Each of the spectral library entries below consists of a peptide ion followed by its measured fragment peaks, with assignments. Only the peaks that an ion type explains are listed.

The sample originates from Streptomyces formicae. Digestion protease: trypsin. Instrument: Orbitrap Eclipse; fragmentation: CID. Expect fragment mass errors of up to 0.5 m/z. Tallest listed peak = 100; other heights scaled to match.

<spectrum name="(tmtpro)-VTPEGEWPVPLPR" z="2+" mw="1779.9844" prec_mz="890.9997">
<productMz>376.26 404.25 482.29 505.33 678.43 731.43 788.38 864.56 881.97 917.50 918.41 993.51 1050.60 1051.49 1075.52 1103.50 1179.58 1258.76 1276.65 1277.67 1299.66 1359.69 1377.72 1509.81</productMz>
<relInt>15 38 14 35 21 22 3 70 15 46 4 4 26 5 3 18 4 5 100 14 30 4 92 12</relInt>
<assignment>"a1" "b1" "y4" "b2" "y6" "b4" "b5" "y7" "prec-H2O²⁺" "b6" "b6 13C" "y8" "y9" "y9 13C" "a7" "b7" "y10" "y11-H2O" "y11" "y11 13C" "b9" "y12-H2O" "y12" "b11"</assignment>
</spectrum>
Assignment confidence: 99%

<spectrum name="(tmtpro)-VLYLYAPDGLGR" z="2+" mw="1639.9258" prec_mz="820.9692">
<productMz>376.25 402.19 403.31 404.28 405.24 517.36 614.22 619.26 680.29 793.49 794.55 812.35 848.49 956.51 1027.53 1028.43 1124.52 1237.63</productMz>
<relInt>31 100 37 69 25 63 18 23 33 45 25 51 32 43 63 46 22 36</relInt>
<assignment>"a1" "y4" "y4 13C" "b1" "b1 13C" "b2" "y6" "y11²⁺" "b3" "b4" "b4 13C" "prec-H2O²⁺" "y8" "b5" "b6" "b6 13C" "y10" "y11"</assignment>
</spectrum>
Assignment confidence: 99%

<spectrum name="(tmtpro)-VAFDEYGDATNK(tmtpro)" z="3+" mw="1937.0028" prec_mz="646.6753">
<productMz>404.35 451.30 452.25 455.28 475.29 515.26 536.88 543.75 565.36 566.39 601.31 622.45 636.88 666.40 678.37 687.37 744.37 866.47 867.49 891.48 1029.51 1030.51 1086.56 1087.50 1201.56 1272.53</productMz>
<relInt>14 57 6 10 8 50 9 24 100 18 48 17 50 65 36 81 8 60 15 6 36 12 11 6 22 8</relInt>
<assignment>"b1" "y1" "y1 13C" "y6²⁺" "b2" "b6²⁺" "y7²⁺" "b7²⁺" "y2" "y2 13C" "y8²⁺ or b8²⁺" "b3" "b9²⁺" "y3" "b10-H2O²⁺" "b10²⁺" "b11²⁺" "b5" "b5 13C" "y6-H2O" "b6" "b6 13C" "b7" "b7 13C" "y8 or b8" "b9"</assignment>
</spectrum>
Assignment confidence: 99%

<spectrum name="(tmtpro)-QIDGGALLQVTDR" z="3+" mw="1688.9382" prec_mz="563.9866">
<productMz>290.13 391.12 422.75 423.67 480.27 490.21 491.21 537.28 601.23 618.25 619.29 650.34 700.80 731.39 732.44 844.53 846.53 847.37 959.53 960.54</productMz>
<relInt>31 27 20 42 63 38 13 100 19 70 37 45 43 60 29 16 91 44 22 9</relInt>
<assignment>"y2" "y3" "y7²⁺" "b6²⁺" "b7²⁺" "y4" "y4 13C" "b8²⁺" "y5-NH3 or b9²⁺" "y5" "y5 13C" "b10²⁺" "b11²⁺" "y6" "y6 13C" "y7" "b6" "b6 13C" "b7" "b7 13C"</assignment>
</spectrum>
Assignment confidence: 99%